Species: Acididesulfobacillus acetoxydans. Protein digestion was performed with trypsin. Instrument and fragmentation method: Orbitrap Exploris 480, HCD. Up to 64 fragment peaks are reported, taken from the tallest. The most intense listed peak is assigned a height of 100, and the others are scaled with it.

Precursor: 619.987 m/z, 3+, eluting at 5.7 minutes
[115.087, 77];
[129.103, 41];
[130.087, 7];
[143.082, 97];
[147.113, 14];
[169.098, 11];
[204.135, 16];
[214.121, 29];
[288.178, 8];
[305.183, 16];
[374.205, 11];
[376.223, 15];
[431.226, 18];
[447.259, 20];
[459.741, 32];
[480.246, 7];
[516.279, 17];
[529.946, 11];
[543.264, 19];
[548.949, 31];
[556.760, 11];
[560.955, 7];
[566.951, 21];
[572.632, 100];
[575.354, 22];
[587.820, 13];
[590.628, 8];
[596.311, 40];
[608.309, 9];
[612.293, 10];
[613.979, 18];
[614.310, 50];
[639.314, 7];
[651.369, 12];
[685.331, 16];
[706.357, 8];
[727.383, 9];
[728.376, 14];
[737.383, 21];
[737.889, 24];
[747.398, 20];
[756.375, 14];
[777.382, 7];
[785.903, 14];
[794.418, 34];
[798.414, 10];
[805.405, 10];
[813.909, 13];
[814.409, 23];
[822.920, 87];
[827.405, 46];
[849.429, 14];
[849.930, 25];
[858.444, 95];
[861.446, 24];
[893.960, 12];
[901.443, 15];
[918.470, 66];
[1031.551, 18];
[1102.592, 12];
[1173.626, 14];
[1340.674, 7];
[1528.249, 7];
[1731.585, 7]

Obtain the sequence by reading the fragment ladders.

Precursor m/z 619.987 at 3+ works out to 1856.939 Da neutral mass.

y series, C-terminal residue first, counted from water plus a proton (19.018):
y1 147.113: +128.095 = K
y2 204.135: +57.022 = G
y3 305.183: +101.048 = T
y4 376.223: +71.040 = A
y5 447.259: +71.036 = A
y6 575.354: +128.095 = K
y8 747.398: +172.044 = a gap that fits D + G (order open)
y9 861.446: +114.048 = N
y10 918.470: +57.024 = G
y11 1031.551: +113.081 = L/I
y12 1102.592: +71.041 = A
y13 1173.626: +71.034 = A
Spacing between the final y ion and MH+: 684.32 = residues not identified by this step

b series from the N-terminal end, starting value H+ (1.007):
b2 143.082: +142.075 = a mass that would fit A + A
b3 214.121: +71.039 = A
b? 685.331: +471.210 = residues not identified by this step
b? 756.375: +71.044 = A
b? 827.405: +71.030 = A

From these steps alone: [gap 142.075]A[gap 471.210]AALGN[gap 172.044]KAATGK. L stands for leucine or isoleucine, which have the same mass.

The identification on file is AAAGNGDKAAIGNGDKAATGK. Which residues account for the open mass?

AA accounts for the 142.075 gap (calc. 142.074).
GNGDK accounts for the 471.210 gap (calc. 471.208).
GD accounts for the 172.044 gap (calc. 172.048).
The peptide's calculated mass is 1856.934 Da.

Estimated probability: 0.99
Peaks accounted for: 572.632 is y19(3+); 143.082 is b2; 858.444 is y19(2+); 822.920 is y18(2+); 115.087 is a2; 918.470 is y10; 614.310 is precursor-NH3(3+); 827.405 is b10; 129.103 is y1-H2O; 596.311 is y20(3+); 794.418 is y17(2+); 459.741 is y10(2+); 548.949 is y18(3+); 214.121 is b3; 849.930 is y19-NH3(2+); 861.446 is y9; 737.889 is y16(2+)+i; 814.409 is y18-NH3(2+); 575.354 is y6; 737.383 is y16(2+); 447.259 is y5; 747.398 is y8; 1031.551 is y11; 613.979 is precursor-H2O(3+); 431.226 is y9(2+); 516.279 is y11(2+); 204.135 is y2; 305.183 is y3; 685.331 is b8; 376.223 is y4; 901.443 is y10-NH3; 756.375 is b9; 785.903 is y17-NH3(2+); 147.113 is y1; 728.376 is y16-H2O(2+); 849.429 is y19-H2O(2+); 1173.626 is y13; 813.909 is y18-H2O(2+); 1102.592 is y12; 651.369 is y14(2+); 893.960 is y20(2+); 374.205 is y8(2+); 288.178 is y6(2+); 706.357 is b16(2+); 130.087 is y1-NH3; 777.382 is b18(2+)